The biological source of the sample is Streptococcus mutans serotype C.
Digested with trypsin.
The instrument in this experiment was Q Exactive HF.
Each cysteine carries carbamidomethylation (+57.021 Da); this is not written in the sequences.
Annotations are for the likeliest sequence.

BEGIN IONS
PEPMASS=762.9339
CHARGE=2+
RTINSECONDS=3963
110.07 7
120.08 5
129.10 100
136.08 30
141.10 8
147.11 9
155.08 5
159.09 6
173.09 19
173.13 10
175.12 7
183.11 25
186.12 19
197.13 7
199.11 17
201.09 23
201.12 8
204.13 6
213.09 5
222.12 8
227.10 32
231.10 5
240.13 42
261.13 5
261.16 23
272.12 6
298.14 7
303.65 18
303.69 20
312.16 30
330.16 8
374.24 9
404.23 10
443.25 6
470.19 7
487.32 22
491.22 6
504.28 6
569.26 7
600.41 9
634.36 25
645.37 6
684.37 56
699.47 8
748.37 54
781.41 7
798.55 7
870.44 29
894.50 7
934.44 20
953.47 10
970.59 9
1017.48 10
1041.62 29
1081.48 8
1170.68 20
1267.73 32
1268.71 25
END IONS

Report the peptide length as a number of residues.
A total of 15 residues.

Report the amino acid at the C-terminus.
Lysine, K.

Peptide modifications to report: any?
No, none.

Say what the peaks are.
129.10 y1-H2O; 147.11 y1; 186.12 y2-H2O; 204.13 y2; 240.13 b2-H2O; 261.16 y3; 272.12 int GDV; 298.14 int PEA; 374.24 y4; 470.19 int PEAGD; 487.32 y5; 569.26 int PEAGDV; 600.41 y6; 634.36 y13++; 699.47 y7; 798.55 y8; 970.59 y10; 1041.62 y11; 1170.68 y12; 1267.73 y13

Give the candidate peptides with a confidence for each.
EKPEAGDVVILLGGK, probability 99%

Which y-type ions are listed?
y1, y2, y3, y4, y5, y6, y7, y8, y10, y11, y12 and y13.